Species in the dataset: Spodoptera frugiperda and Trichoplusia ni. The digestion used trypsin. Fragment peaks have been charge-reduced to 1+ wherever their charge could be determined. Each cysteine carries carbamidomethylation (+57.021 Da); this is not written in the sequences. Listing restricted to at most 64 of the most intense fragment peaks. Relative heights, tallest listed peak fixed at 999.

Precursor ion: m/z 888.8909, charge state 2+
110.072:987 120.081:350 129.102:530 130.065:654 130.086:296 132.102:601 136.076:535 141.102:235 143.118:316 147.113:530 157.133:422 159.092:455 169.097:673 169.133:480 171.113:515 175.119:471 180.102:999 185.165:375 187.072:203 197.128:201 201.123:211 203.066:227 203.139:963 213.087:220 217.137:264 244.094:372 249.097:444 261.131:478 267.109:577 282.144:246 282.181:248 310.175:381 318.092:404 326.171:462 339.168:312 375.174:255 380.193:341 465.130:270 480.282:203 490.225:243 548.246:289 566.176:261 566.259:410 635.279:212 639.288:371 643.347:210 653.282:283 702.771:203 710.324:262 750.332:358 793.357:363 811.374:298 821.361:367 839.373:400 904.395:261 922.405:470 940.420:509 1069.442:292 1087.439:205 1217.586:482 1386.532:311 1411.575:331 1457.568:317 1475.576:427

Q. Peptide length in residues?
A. Length: 16 residues.

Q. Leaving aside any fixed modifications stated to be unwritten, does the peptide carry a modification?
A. Yes, the following: oxidation on M9.

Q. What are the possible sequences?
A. EHLGESWTM[Oxidation]SDDAVAI (confidence 99%)

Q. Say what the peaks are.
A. y1+ +I = 132.102, y2+ +A = 203.139, b2+ +EH = 267.109, b3+ +L = 380.193, b5+ +GE = 566.259, b6+ +S = 653.282, b7+ +W = 839.373, b8+ +T = 940.420, b9+ +M[Oxidation] = 1087.439, b12++ +SDD = 702.771, b13+ +A = 1475.576, b2-H2O+ = 249.097, b5-H2O+ = 548.246, b6-H2O+ = 635.279, b7-H2O+ = 821.361, b8-H2O+ = 922.405, b9-H2O+ = 1069.442, b12-H2O+ = 1386.532, b13-CH4SO+ = 1411.575, b13-H2O+ = 1457.568, a7+ = 811.374, int SDD = 318.092, int M[Oxidation]SDD = 465.130, immonium H = 110.072, immonium W = 159.092

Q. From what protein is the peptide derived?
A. Putative exosome complex component RRP41 (LOC118279205, A0A2H1VYM7, Spodoptera frugiperda), residues 244 to 259.

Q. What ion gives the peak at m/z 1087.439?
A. m/z 1087.439 is b9+: the first 9 residues (EHLGESWTM), charge 1+.

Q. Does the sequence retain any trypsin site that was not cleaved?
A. Missed cleavages: none.

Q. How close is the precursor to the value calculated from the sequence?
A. Since the calculated m/z is 888.8909, the error works out to 0.0 ppm.